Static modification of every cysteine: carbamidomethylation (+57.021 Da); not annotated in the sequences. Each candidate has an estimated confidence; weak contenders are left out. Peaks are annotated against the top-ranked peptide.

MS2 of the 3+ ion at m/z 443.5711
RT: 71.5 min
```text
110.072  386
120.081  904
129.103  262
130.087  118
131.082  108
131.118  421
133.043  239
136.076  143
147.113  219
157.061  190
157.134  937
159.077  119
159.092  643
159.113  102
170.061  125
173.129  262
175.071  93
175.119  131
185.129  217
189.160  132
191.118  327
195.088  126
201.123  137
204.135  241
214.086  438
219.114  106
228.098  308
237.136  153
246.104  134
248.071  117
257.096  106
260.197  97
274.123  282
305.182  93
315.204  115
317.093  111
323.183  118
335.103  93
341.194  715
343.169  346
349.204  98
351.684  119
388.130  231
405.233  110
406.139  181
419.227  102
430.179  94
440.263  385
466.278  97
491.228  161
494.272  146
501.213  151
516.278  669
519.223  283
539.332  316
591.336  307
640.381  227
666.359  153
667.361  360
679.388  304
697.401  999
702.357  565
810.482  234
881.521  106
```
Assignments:
y1	147.113
y2	204.135
y3	341.194
y4	440.263
y5	539.332
y6	640.381
y7	697.401
y7^2	349.204
y8	810.482
y9	881.521
b2	274.123
b5	519.223
y1-18	129.103
y1-17	130.087
y3-18	323.183
y7-18	679.388
b4-18	430.179
b5-18	501.213
a5	491.228
internal CSS-18	317.093
internal CSS	335.103
internal CSSA	406.139
immonium H	110.072
immonium C(cam)	133.043
Call: LCSSAIGTVVHGK - 0.99
Modifications: only the fixed ones
Calculated monoisotopic mass: 1327.6918 Da
Matched intensity: 39%
Taxon: Gallus gallus
Precursor neutral mass: 1327.691 Da
Stretches of unproven order: L1-C2

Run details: Digest: trypsin. Fragmentation: HCD; instrument: Q Exactive.